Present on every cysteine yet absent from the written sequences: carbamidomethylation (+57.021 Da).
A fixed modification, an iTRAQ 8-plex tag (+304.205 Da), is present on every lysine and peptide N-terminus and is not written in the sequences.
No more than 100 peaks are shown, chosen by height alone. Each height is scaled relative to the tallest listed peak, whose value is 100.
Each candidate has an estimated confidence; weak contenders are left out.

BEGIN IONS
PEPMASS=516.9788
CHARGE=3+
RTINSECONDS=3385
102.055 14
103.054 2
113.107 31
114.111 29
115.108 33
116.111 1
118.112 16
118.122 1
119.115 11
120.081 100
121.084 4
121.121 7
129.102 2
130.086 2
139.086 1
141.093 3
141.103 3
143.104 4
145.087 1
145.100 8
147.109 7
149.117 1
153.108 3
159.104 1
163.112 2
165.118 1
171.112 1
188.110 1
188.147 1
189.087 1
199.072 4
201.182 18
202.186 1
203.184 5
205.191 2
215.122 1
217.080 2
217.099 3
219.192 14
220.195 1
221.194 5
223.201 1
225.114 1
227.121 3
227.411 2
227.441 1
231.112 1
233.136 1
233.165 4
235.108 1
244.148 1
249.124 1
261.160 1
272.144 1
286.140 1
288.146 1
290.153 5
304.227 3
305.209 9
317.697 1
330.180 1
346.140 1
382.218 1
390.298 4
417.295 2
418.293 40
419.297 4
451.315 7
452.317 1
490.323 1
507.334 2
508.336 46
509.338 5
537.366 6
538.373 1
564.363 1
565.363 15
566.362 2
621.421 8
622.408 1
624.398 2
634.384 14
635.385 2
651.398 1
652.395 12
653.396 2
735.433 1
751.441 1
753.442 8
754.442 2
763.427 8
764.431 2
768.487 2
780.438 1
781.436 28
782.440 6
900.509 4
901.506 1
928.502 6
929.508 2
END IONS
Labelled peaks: y1 +K (451.315) | y2 +G (508.336) | y3 +L (621.421) | y4 +F (768.487) | b1 +L (418.293) | b2 +F (565.363) | b3 +S (652.395) | b4 +E (781.436) | b5 +F (928.502) | y2-H2O (490.323) | b3-H2O (634.384) | b4-H2O (763.427) | a1 (390.298) | a2 (537.366) | a3 (624.398) | a4 (753.442) | a5 (900.509) | internal-LG (171.112) | internal-SE-CO (189.087) | internal-SE-H2O (199.072) | internal-SE (217.080) | internal-FL-CO (233.165) | internal-FS (235.108) | internal-FL (261.160) | imm(E) (102.055) | whole tag (305.209) | tag reporter (113.107) | tag reporter (114.111) | tag reporter (115.108) | tag reporter (116.111) | tag reporter (118.112) | tag reporter (118.122) | tag reporter (119.115) | tag reporter (121.121) | b1 M+1 (419.297) | y1 M+1 (452.317) | y2 M+1 (509.338) | a2 M+1 (538.373) | b2 M+1 (566.362) | b3-H2O M+1 (635.385) | b3 M+1 (653.396) | a4 M+1 (754.442) | b4-H2O M+1 (764.431) | b4 M+1 (782.440) | a5 M+1 (901.506) | b5 M+1 (929.508)
Plausible peptides:
- LFSEFLGK, 99%
Calculated monoisotopic mass: 1547.9173 Da; Mass error: -1.8 ppm; Explained intensity: 63%; Backbone bonds with an ion: 7 of 7; Measured neutral mass: 1547.915 Da; Residues whose order the peaks leave open: none

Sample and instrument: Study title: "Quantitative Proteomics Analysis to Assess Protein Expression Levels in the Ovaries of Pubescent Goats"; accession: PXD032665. Sampled organism(s): Capra hircus. Sample conditions: strain: Anhui white goat; material: ovary; itraq mix: prepubertal and pubertal ovaries. Cleaved with trypsin. Instrument of acquisition: Q Exactive HF.